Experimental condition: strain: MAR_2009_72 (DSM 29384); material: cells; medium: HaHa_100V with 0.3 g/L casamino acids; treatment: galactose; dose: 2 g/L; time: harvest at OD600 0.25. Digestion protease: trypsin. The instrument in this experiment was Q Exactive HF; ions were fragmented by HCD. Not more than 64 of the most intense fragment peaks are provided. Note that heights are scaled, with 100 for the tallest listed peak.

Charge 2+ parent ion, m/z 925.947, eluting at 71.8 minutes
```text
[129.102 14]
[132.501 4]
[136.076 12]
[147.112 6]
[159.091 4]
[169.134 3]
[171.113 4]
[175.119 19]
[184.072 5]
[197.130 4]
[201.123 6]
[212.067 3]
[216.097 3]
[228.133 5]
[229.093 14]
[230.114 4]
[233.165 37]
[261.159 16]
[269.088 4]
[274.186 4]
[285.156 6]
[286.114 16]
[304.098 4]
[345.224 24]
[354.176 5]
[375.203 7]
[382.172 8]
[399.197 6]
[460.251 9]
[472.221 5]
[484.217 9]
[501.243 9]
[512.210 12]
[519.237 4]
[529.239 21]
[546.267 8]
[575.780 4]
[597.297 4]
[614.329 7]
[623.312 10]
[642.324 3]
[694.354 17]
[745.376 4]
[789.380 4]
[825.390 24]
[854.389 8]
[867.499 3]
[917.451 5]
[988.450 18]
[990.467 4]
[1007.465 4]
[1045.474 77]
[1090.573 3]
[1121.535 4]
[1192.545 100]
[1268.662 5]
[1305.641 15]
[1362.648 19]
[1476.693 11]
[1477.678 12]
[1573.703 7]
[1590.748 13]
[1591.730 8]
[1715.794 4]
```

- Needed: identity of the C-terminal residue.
  Arginine, symbol R.

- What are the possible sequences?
  FINNGLFGYMAYDAVR [firm, 99%]

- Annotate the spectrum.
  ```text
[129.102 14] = unassigned
[132.501 4] = unassigned
[136.076 12] = Y immonium
[147.112 6] = unassigned
[159.091 4] = unassigned
[169.134 3] = unassigned
[171.113 4] = GL internal
[175.119 19] = y1
[184.072 5] = unassigned
[197.130 4] = unassigned
[201.123 6] = unassigned
[212.067 3] = unassigned
[216.097 3] = unassigned
[228.133 5] = IN internal
[229.093 14] = NN internal
[230.114 4] = unassigned
[233.165 37] = a2
[261.159 16] = b2
[269.088 4] = unassigned
[274.186 4] = y2
[285.156 6] = NGL internal
[286.114 16] = NNG internal
[304.098 4] = unassigned
[345.224 24] = y3
[354.176 5] = unassigned
[375.203 7] = b3
[382.172 8] = unassigned
[399.197 6] = INNG internal
[460.251 9] = y4
[472.221 5] = b4-NH3
[484.217 9] = unassigned
[501.243 9] = unassigned
[512.210 12] = unassigned
[519.237 4] = unassigned
[529.239 21] = b5-NH3
[546.267 8] = b5
[575.780 4] = unassigned
[597.297 4] = unassigned
[614.329 7] = unassigned
[623.312 10] = y5
[642.324 3] = b6-NH3
[694.354 17] = y6
[745.376 4] = unassigned
[789.380 4] = unassigned
[825.390 24] = y7
[854.389 8] = unassigned
[867.499 3] = unassigned
[917.451 5] = unassigned
[988.450 18] = y8
[990.467 4] = unassigned
[1007.465 4] = unassigned
[1045.474 77] = y9
[1090.573 3] = unassigned
[1121.535 4] = unassigned
[1192.545 100] = y10
[1268.662 5] = unassigned
[1305.641 15] = y11
[1362.648 19] = y12
[1476.693 11] = y13
[1477.678 12] = unassigned
[1573.703 7] = y14-NH3
[1590.748 13] = y14
[1591.730 8] = unassigned
[1715.794 4] = unassigned
```

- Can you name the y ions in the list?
  y1, y2, y3, y4, y5, y6, y7, y8, y9, y10, y11, y12, y13 and y14.